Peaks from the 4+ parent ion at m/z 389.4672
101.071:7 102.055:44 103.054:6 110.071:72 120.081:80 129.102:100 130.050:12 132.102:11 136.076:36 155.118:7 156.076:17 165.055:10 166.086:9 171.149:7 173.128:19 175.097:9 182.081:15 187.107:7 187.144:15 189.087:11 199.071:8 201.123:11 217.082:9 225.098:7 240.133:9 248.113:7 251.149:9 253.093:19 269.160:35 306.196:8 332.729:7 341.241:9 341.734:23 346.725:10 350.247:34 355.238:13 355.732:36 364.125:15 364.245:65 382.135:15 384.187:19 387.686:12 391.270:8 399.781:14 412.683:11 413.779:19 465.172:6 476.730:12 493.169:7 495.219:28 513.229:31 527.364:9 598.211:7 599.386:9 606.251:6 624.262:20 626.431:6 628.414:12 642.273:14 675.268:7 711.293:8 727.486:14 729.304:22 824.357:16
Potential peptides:
#1 KKKAATVVSEEDHL, probability 0.99
Modifications: none; Formula: C67H115N19O23; Precursor mass error: -1.0 ppm; Bonds covered: 10 of 13; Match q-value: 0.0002; Source protein: Ryanodine receptor 2 (RYR2, Q92736); Residues whose order the peaks leave open: K3-A5
Fragment ions:
129.102	b2^2
110.071	imm H
364.245	b7^2
102.055	imm E
355.732	b7-NH3^2
269.160	y2
513.229	y4
495.219	y4-H2O
729.304	y6
624.262	y5-H2O
384.187	y3
253.093	internal DH
413.779	b8^2
173.128	internal TV-CO
364.125	internal EDH-H2O
382.135	internal EDH
727.486	b7
642.273	y5
355.238	b7-H2O^2
628.414	b6
201.123	internal TV
189.087	internal SE-CO
132.102	y1
527.364	b5
217.082	internal SE
251.149	y2-H2O
711.293	y6-H2O
306.196	b6-NH3^2
199.071	internal SE-H2O
187.107	internal VS
248.113	y4-H2O^2
225.098	internal DH-CO

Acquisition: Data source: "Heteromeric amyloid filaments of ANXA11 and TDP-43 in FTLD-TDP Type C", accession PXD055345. The sample comes from Homo sapiens. Conditions of this sample: material: prefrontal cortex, sarkosyl-insoluble filament extract; clinical group: FTLD-TDP type C; extract: sarkosyl-insoluble, chymotrypsin digest; fraction: 1. Digestion: chymotrypsin. Instrument = Q Exactive Plus; fragmentation = HCD.